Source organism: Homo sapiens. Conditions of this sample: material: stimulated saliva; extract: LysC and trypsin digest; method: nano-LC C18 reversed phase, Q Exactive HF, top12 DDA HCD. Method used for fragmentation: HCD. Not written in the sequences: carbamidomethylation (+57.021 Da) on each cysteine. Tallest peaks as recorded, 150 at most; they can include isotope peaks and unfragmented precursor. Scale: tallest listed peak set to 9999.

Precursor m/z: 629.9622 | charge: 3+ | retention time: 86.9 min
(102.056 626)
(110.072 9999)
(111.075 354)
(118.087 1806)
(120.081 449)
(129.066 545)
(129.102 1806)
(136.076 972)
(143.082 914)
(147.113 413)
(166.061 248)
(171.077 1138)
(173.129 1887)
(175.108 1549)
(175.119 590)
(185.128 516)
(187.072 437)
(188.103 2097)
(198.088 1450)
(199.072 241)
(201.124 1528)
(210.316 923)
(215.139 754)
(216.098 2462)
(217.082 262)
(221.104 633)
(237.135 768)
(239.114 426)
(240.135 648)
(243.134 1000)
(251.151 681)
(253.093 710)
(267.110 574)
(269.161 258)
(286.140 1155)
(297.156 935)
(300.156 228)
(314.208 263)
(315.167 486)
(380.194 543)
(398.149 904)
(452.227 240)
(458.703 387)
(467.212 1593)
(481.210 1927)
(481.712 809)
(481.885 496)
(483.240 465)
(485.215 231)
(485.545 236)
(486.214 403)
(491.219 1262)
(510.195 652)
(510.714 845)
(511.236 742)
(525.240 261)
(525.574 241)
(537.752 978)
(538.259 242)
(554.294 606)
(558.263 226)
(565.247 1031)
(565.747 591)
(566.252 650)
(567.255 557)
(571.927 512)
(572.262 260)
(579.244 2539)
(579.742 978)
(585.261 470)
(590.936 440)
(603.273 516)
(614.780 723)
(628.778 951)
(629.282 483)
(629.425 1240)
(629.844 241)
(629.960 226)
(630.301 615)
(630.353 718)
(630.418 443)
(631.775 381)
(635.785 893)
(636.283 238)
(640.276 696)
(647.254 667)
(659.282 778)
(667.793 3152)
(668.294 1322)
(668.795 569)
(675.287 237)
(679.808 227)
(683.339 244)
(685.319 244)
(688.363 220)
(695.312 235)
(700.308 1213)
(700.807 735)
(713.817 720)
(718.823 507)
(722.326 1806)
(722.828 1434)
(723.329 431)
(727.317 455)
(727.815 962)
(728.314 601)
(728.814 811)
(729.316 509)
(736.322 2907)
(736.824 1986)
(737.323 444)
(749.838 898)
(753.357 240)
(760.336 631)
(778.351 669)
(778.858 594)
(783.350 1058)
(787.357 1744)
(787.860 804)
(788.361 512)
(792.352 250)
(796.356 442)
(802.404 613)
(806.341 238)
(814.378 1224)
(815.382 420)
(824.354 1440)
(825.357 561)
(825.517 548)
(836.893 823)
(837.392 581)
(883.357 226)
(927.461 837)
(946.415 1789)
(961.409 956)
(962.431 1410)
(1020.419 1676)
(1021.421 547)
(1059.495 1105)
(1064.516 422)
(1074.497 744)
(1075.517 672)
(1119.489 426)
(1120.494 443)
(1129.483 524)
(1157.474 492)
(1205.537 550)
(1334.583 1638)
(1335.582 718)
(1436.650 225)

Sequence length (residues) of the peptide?
Peptide length = 16 residues.

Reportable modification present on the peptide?
Modifications to report: none.

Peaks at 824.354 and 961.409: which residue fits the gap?
Observed difference: 137.055. Matching residue: histidine (H). Residue mass: 137.059.

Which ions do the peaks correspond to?
102.06 immonium E, 110.07 immonium H, 111.08 immonium H M+1, 118.09 y1, 173.13 int(TV-28), 175.11 y2, 187.07 int(EG), 188.10 a2, 198.09 b2-18, 199.07 b2-17, 201.12 int(TV), 215.14 int(LE-28), 216.10 b2, 237.14 int(VH), 239.11 int(EH-28), 243.13 int(LE), 251.15 int(HI), 253.09 int(HD), 267.11 int(EH), 286.14 y3-18, 297.16 b3-18, 300.16 int(LEG), 315.17 b3, 380.19 int(EHI), 398.15 int(MEH), 452.23 b4, 481.21 b8^2+, 481.71 b8^2+ M+1, 510.20 int(HDQE), 511.24 int(EHIM), 525.24 y13^3+, 525.57 y13^3+ M+1, 537.75 b9^2+, 538.26 b9^2+ M+1, 554.29 y5, 558.26 y14^3+, 603.27 b10^2+, 629.96 prec^3+, 659.28 b11-17^2+, 667.79 b11^2+, 668.29 b11^2+ M+1, 668.80 b11^2+ M+2, 683.34 y6, 695.31 b6, 718.82 y12^2+, 727.32 b12-18^2+, 727.82 b12-17^2+, 728.31 b12-17^2+ M+1, 728.81 b12-17^2+ M+2, 729.32 b12-17^2+ M+3, 736.32 b12^2+, 736.82 b12^2+ M+1, 737.32 b12^2+ M+2, 778.35 y13-18^2+, 778.86 y13-18^2+ M+1, 787.36 y13^2+, 787.86 y13^2+ M+1, 788.36 y13^2+ M+2, 796.36 a7, 806.34 b7-18, 814.38 y7, 815.38 y7 M+1, 824.35 b7, 825.36 b7 M+1, 836.89 y14^2+, 837.39 y14^2+ M+1, 927.46 y8, 961.41 b8, 1064.52 y9, 1074.50 b9, 1205.54 b10, 1334.58 b11, 1335.58 b11 M+1, 1436.65 y12

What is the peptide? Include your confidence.
NTVHDQEHIMEHLEGV
Probability correct: 0.99